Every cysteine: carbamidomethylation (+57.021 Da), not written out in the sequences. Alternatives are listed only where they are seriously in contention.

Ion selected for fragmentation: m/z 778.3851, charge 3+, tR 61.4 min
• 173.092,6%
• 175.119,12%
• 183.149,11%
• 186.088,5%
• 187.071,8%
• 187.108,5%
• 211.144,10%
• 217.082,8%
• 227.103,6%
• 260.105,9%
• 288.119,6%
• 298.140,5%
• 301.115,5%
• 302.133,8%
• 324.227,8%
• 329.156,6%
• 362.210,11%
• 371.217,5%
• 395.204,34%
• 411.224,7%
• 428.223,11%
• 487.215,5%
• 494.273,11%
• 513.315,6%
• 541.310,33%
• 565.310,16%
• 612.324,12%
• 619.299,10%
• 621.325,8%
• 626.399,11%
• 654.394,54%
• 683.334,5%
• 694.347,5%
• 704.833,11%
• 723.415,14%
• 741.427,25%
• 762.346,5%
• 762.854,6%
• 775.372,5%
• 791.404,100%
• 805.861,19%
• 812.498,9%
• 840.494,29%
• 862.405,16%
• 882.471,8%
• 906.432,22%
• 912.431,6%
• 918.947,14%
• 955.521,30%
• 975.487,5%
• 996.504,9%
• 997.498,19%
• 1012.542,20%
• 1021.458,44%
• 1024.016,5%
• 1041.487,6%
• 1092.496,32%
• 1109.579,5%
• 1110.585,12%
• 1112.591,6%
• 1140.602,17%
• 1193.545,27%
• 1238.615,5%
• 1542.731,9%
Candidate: RGDVIISVDGQTADDPEAVGYR
Confidence in the match: 0.99
Close rivals: none
Modifications: none
Chemical formula: C98H157N29O37
Monoisotopic mass: 2332.1295 Da
Precursor error: +1.7 ppm
Matched intensity: 74%
Backbone bonds with an ion: 18 of 21
Observed mass: 2332.133 Da
Order taken from the database: R1-D3, G20-Y21
Ions assigned: internal TA 173.092, y(1) 175.119, internal GQ 186.088, internal AD 187.071, internal SV 187.108, internal PE 227.103, internal TAD 288.119, internal PEA 298.140, internal DGQ 301.115, internal SVD 302.133, b(3) 329.156, b(7)-H2O²⁺ 362.210, b(7)²⁺ 371.217, y(3) 395.204, b(4) 428.223, y(4) 494.273, a(5) 513.315, b(5) 541.310, y(5) 565.310, b(12)-H2O²⁺ 612.324, b(12)²⁺ 621.325, a(6) 626.399, b(6) 654.394, y(6) 694.347, b(7)-H2O 723.415, b(7) 741.427, y(7) 791.404, a(8) 812.498, b(8) 840.494, y(8) 906.432, b(9) 955.521, b(10) 1012.542, y(9) 1021.458, y(10) 1092.496, b(11) 1140.602, y(11) 1193.545, b(15) 1542.731

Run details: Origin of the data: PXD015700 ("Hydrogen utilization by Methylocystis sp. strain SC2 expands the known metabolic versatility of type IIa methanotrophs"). Organism of origin: Methylocystis hydrogenophila. Conditions of this sample: strain: SC2; material: cells. Cleavage enzyme: trypsin. Data were collected on Q Exactive.